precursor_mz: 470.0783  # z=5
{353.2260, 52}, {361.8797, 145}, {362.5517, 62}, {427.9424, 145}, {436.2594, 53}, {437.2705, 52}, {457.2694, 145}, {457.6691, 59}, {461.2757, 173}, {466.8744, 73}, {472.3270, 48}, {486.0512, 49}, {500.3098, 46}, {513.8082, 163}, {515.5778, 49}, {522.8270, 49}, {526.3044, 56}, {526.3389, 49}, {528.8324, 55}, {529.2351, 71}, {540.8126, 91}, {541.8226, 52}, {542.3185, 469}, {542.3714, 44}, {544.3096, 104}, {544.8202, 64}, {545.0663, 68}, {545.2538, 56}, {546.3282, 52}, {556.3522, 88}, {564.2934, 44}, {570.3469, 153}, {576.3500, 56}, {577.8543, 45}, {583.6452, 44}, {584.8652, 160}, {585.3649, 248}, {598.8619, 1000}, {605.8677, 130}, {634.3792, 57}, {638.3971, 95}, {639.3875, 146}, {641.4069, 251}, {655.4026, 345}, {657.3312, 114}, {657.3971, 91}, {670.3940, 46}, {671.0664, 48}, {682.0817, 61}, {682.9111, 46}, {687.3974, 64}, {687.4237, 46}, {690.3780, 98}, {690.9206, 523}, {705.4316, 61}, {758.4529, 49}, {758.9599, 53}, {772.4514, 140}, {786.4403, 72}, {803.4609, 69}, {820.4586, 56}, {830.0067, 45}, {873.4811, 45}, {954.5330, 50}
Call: GIKKKGERADLIAYLKKATNE, probable, 90%
Elemental formula: C104H180N30O31; Cleavages seen: 7 of 20; Taxon: Mus musculus; Measured neutral mass: 2345.355 Da; Stretches of unproven order: G1-D10, A18-E21
Fragment ions:
mz,ion
690.3780,y6
803.4609,y7 +L
542.3185,b10++
361.8797,b10+++
598.8619,b11++ +L
655.4026,b12++ +I
437.2705,b12+++
690.9206,b13++ +A
772.4514,b14++ +Y
638.3971,b17+++ +LKK
545.2538,y5-NH3
786.4403,y7-NH3
461.2757,int. LIAY

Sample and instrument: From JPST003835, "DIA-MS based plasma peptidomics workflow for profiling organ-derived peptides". Species of origin: Mus musculus. Sample conditions: material: liver; extract: endogenous peptide extract. Protease treatment was omitted before the peptides were measured. Mass spectrometer: timsTOF HT.